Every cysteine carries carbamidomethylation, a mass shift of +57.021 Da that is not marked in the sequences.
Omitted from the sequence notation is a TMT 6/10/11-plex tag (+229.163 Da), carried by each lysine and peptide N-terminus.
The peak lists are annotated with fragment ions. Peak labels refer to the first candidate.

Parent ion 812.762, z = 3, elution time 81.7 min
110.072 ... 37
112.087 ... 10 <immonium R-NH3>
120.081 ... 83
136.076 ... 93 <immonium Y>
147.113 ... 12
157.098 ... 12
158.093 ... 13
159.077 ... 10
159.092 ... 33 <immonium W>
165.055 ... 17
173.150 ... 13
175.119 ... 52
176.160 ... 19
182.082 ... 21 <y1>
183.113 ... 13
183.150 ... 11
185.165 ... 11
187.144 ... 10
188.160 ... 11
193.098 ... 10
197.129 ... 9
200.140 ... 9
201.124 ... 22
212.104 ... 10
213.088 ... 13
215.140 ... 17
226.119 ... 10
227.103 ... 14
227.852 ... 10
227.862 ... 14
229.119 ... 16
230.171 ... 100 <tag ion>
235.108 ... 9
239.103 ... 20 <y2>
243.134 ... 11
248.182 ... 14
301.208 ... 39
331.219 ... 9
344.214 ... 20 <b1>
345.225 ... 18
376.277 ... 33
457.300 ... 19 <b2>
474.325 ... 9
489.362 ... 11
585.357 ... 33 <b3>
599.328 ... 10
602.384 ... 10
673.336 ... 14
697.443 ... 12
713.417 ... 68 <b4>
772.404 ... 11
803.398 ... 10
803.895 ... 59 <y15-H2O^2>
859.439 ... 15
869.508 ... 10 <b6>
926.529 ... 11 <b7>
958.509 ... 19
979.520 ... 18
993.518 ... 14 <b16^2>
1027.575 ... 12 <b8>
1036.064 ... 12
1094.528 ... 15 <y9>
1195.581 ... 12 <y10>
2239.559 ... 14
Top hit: NIQQVGGTLTTWGDRELVGY
Match confidence: very high
Calculated mass: 2435.2648 Da
Bonds covered: 12 of 19
From protein: AT02348p (UQCR-C2, Q9VV75)
Protein positions: 96-115
Species: Drosophila melanogaster
Measured neutral mass: 2435.264 Da
Peptide ends: one end was not made by the enzyme
Order not fixed by the main ion series: V5-G6, L9-T10, W12-E16, L17-V18

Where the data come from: Taxonomy: Drosophila melanogaster. Sample conditions: extract: iPOND streptavidin pull-down of EdU-labelled nascent chromatin; multiplexed conditions: EdU pulse and thymidine chase replicates. The sample was digested using trypsin. Spectra were acquired by HCD fragmentation.